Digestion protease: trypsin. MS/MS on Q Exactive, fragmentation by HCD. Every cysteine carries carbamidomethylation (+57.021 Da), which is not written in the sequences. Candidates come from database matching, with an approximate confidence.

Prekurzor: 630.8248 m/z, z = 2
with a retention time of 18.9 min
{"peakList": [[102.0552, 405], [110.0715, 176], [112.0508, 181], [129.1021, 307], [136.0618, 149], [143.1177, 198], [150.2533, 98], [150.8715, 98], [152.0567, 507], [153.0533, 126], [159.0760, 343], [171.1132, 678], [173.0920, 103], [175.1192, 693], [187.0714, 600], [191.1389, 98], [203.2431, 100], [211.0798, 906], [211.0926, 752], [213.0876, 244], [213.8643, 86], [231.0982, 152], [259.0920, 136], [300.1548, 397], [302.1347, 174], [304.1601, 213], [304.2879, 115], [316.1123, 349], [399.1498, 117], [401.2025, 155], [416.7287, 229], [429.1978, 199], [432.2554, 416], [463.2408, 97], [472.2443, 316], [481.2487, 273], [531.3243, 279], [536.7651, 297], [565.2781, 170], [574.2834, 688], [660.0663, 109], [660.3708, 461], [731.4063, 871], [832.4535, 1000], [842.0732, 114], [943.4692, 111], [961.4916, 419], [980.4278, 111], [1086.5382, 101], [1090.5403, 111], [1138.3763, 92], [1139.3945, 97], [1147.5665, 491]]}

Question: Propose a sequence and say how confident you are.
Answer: IGEETAEVKER (99%)

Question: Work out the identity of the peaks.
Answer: {"175.1192": "y_1", "304.1601": "y_2", "432.2554": "y_3", "531.3243": "y_4", "660.3708": "y_5", "731.4063": "y_6", "832.4535": "y_7", "416.7287": "y_7^2", "961.4916": "y_8", "481.2487": "y_8^2", "1090.5403": "y_9", "1147.5665": "y_10", "574.2834": "y_10^2", "171.1132": "b_2", "300.1548": "b_3", "429.1978": "b_4", "1086.5382": "b_10", "943.4692": "y_8-H2O", "472.2443": "y_8-H2O^2", "536.7651": "y_9-H2O^2", "565.2781": "y_10-H2O^2", "143.1177": "a_2", "401.2025": "a_4", "159.0760": "int. GE-CO", "173.0920": "int. TA", "187.0714": "int. GE", "213.0876": "int. ET-H2O", "231.0982": "int. ET", "259.0920": "int. EE", "302.1347": "int. ETA", "316.1123": "int. GEE", "102.0552": "imm(E)"}

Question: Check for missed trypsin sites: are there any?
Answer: The sequence shows 1: after K9.

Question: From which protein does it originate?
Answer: HATPase_c domain-containing protein (A0A1I8IB98), residues 596 to 606; it is shared, with other genes numbering 9.

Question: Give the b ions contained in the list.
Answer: b2, b3, b4 and b10.